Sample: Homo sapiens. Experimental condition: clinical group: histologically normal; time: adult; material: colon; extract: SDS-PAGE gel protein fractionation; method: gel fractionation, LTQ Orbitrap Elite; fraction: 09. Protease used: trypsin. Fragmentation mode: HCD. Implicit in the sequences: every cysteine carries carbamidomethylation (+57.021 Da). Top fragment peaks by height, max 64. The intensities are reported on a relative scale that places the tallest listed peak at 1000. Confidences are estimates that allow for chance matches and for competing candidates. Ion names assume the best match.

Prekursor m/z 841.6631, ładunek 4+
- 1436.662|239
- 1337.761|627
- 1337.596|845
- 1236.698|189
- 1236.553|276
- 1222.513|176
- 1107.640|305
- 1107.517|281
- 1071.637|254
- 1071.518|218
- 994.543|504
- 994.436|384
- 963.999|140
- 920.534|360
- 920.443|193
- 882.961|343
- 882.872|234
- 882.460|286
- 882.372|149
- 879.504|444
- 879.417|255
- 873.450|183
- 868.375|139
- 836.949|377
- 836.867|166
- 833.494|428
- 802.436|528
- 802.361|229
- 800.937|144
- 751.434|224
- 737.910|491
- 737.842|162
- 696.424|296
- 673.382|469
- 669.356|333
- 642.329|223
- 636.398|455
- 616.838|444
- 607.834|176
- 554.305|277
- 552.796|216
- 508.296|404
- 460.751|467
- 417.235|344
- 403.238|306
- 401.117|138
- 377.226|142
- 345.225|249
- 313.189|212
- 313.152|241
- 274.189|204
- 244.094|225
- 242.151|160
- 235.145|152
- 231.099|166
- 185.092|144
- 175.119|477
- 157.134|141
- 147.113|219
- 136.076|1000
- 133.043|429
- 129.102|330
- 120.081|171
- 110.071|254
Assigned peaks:
  110.071 imm. H
  133.043 imm. C(cam)
  136.076 imm. Y
  175.119 y1
  274.189 y2
  345.225 y3
  508.296 y4
Best match: [Acetyl]-GAIDAKVHSPSGALEECYVTEIDQDKYAVR, about even, 55%